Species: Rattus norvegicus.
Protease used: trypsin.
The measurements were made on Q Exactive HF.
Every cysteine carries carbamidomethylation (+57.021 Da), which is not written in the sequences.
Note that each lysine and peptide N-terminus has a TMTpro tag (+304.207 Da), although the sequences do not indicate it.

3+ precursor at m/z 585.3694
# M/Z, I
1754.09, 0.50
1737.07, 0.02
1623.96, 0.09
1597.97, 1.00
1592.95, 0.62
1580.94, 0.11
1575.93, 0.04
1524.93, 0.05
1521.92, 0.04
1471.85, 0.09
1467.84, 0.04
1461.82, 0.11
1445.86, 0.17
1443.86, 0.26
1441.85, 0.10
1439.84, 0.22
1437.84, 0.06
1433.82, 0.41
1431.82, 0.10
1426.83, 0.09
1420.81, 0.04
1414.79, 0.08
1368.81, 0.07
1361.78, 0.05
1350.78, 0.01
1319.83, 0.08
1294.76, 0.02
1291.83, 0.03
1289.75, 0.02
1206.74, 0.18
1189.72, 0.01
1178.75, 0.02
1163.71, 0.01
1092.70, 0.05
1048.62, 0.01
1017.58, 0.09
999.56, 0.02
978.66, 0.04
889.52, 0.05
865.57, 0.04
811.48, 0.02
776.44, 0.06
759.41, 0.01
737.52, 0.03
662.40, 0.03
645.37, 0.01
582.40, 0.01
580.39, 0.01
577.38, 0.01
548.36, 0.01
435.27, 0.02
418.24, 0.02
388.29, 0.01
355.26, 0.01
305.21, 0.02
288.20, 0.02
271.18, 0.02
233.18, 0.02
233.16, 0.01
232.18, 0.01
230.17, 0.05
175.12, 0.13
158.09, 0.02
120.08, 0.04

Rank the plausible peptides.
1. KQINNIFLR (confidence 99%)

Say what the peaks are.
120.08 imm(F); 158.09 y1-NH3; 175.12 y1; 271.18 y2-NH3; 288.20 y2; 305.21 cleaved tag; 418.24 y3-NH3; 435.27 y3; 548.36 y4; 645.37 y5-NH3; 662.40 y5; 737.52 b1; 759.41 y6-NH3; 776.44 y6; 865.57 b2; 889.52 y7; 978.66 b3; 1017.58 y8; 1092.70 b4; 1178.75 a5; 1189.72 b5-NH3; 1206.74 b5; 1291.83 a6; 1319.83 b6; 1754.09 p

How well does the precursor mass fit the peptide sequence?
From the calculated m/z, 585.3693, an error of +0.2 ppm follows.

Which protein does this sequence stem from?
Serine/threonine-protein phosphatase 2A 56 kDa regulatory subunit (Ppp2r5e, A0ABK0LBC2), residues 219 to 227.